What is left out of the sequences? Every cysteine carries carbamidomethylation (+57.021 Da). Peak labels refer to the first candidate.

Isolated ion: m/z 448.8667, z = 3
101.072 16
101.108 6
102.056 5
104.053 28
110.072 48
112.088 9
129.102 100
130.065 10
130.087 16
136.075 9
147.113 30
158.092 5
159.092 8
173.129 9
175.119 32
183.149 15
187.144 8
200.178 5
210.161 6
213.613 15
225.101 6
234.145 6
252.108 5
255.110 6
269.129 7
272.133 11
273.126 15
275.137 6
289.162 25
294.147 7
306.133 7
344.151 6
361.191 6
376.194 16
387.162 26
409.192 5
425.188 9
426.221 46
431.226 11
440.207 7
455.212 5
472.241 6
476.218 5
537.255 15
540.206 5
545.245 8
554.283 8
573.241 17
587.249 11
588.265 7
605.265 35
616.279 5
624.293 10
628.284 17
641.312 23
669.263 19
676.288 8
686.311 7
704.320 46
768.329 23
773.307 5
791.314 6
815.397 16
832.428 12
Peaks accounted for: 175.119 is y1 +R; 289.162 is y2 +N; 426.221 is y3 +H; 213.613 is y3^2; 554.283 is y4 +Q; 641.312 is y5 +S; 387.162 is b3 +DDR; 573.241 is b4 +W; 791.314 is b6 +MS; 158.092 is y1-NH3; 272.133 is y2-NH3; 409.192 is y3-NH3; 537.255 is y4-NH3; 269.129 is y4-NH3^2; 773.307 is b6-H2O; 545.245 is a4; 101.072 is imm(Q); 104.053 is imm(M); 110.072 is imm(H); 112.088 is imm(R-NH3); 159.092 is imm(W)
Best candidate: DDRWMSQHNR
Confidence: 0.99
Not ruled out: none
Mods: none; Intensity explained: 39%; Protein's organism: Rattus norvegicus; Neutral mass: 1343.578 Da

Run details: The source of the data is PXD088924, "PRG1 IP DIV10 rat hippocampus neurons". This sample is of Rattus norvegicus origin. Conditions of this sample: material: primary hippocampal neurons, immunoprecipitate; time: 10 days in vitro. Protein cleavage by trypsin. Analysis was carried out on Q Exactive HF-X. Note that fragments of known charge are reported as if singly charged.